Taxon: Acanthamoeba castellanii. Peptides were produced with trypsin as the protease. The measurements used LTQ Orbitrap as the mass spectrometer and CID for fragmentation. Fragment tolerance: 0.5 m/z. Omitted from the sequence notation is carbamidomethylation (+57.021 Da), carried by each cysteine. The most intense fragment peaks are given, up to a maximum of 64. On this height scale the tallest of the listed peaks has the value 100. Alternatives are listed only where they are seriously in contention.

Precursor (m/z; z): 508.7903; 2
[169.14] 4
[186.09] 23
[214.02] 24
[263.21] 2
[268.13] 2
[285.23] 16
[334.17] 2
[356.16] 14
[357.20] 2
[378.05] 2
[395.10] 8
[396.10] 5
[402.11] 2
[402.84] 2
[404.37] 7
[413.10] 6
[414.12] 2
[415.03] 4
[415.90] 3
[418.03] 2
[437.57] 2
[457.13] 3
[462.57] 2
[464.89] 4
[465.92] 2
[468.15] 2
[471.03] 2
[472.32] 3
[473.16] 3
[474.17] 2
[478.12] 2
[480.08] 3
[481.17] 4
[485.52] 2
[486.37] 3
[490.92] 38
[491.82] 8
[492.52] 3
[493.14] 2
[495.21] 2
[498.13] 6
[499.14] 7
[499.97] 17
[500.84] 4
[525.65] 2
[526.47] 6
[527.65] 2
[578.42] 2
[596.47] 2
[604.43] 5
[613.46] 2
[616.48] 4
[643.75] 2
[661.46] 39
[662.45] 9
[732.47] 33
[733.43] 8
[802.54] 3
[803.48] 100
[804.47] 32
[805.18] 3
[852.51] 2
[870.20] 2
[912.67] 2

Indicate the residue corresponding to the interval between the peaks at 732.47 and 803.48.
That is a gap of 71.01, so it matches alanine (A) (residue mass 71.04).

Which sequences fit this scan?
NVAAGLSASVK
Estimated probability: 99%

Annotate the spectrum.
186.09 -> a2; 214.02 -> b2; 268.13 -> b3-NH3; 285.23 -> b3; 356.16 -> b4; 357.20 -> b4 iso1; 395.10 -> b5-H2O; 404.37 -> y4; 499.97 -> precursor-H2O 2+; 526.47 -> b6; 527.65 -> b6 iso1; 604.43 -> y6; 661.46 -> y7; 662.45 -> y7 iso1; 732.47 -> y8; 733.43 -> y8 iso1; 803.48 -> y9; 804.47 -> y9 iso1

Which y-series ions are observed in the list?
y4, y6, y7, y8 and y9.

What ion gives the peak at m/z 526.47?
Assignment for m/z 526.47: b6, i.e. the first 6 residues (NVAAGL), charge 1+.